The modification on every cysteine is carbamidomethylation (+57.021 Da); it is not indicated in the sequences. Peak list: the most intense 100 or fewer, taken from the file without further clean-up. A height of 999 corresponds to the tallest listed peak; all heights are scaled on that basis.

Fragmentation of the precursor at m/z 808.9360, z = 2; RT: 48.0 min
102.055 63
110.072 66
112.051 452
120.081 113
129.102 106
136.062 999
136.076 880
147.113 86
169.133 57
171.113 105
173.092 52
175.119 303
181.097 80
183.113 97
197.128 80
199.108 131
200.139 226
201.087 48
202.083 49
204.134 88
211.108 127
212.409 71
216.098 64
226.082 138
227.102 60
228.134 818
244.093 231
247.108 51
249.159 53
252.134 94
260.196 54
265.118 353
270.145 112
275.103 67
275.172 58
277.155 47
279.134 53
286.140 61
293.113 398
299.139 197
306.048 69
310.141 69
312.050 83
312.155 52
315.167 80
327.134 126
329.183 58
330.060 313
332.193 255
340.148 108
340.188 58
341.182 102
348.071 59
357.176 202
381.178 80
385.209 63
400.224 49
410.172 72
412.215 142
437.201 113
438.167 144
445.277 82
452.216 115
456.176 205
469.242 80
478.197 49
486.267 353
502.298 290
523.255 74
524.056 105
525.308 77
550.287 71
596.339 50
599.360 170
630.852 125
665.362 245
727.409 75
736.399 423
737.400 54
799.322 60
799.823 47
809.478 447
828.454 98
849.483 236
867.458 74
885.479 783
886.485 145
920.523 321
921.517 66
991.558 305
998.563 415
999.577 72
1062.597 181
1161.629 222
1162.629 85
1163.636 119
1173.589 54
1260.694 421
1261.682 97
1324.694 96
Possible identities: {"INEPTAAAIAYGLGAGK": "99%"}
Matched intensity: 39%
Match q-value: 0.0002
Measured neutral mass: 1615.857 Da
Identified fragments: 147.113 -> y1 +K; 204.134 -> y2 +G; 275.172 -> y3 +A; 332.193 -> y4 +G; 445.277 -> y5 +L; 502.298 -> y6 +G; 665.362 -> y7 +Y; 736.399 -> y8 +A; 849.483 -> y9 +I; 920.523 -> y10 +A; 991.558 -> y11 +A; 1062.597 -> y12 +A; 1163.636 -> y13 +T; 1260.694 -> y14 +P; 630.852 -> y14++; 228.134 -> b2 +IN; 357.176 -> b3 +E; 129.102 -> y1-H2O; 315.167 -> y4-NH3; 211.108 -> b2-NH3; 340.148 -> b3-NH3; 437.201 -> b4-NH3; 1324.694 -> b14-H2O; 200.139 -> a2; 329.183 -> a3; 252.134 -> int(PTA-H2O); 270.145 -> int(PTA); 341.182 -> int(PTAA); 102.055 -> Imm-E; 136.076 -> Imm-Y; 737.400 -> y8 M+1

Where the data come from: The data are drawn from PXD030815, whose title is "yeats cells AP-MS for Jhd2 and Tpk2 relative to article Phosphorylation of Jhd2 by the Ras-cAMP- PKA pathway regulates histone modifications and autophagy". The sample was obtained from Saccharomyces cerevisiae. Sample conditions: material: affinity-purified protein complexes from cell lysate; medium: YPD rich medium; time: grown to OD600 1.0; extract: anti-FLAG or IgG bead affinity purification, on-bead trypsin digest. Enzymatic digestion was performed using trypsin. Acquired on Q Exactive HF with HCD.